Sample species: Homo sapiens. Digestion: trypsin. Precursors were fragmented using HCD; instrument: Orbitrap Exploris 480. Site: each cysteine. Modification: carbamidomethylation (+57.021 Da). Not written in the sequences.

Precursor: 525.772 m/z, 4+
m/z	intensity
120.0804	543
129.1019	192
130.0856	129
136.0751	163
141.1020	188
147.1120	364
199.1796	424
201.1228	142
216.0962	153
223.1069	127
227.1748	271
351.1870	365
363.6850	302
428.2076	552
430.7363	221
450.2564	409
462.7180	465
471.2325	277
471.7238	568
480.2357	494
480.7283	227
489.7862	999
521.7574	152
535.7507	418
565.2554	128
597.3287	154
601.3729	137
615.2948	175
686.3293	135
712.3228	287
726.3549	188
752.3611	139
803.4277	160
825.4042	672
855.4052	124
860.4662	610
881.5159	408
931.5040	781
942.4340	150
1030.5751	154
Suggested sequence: RGHVFEESQVAGT[-18.0106]PMFVVK (80%); something else (20%)
Observed mass: 2099.059 Da
Fragment matches: y9 = 931.5040, y8 = 860.4662, b8^2+ = 471.7238, b7^2+ = 428.2076, Imm-F = 120.0804, b8-18^2+ = 462.7180, b9^2+ = 535.7507, b4 = 450.2564, b3 = 351.1870, y1 = 147.1120, b6^2+ = 363.6850, y8^2+ = 430.7363, y1-18 = 129.1019, y10 = 1030.5751, b5 = 597.3287, internal SQ = 216.0962, b8 = 942.4340, y1-17 = 130.0856, b7 = 855.4052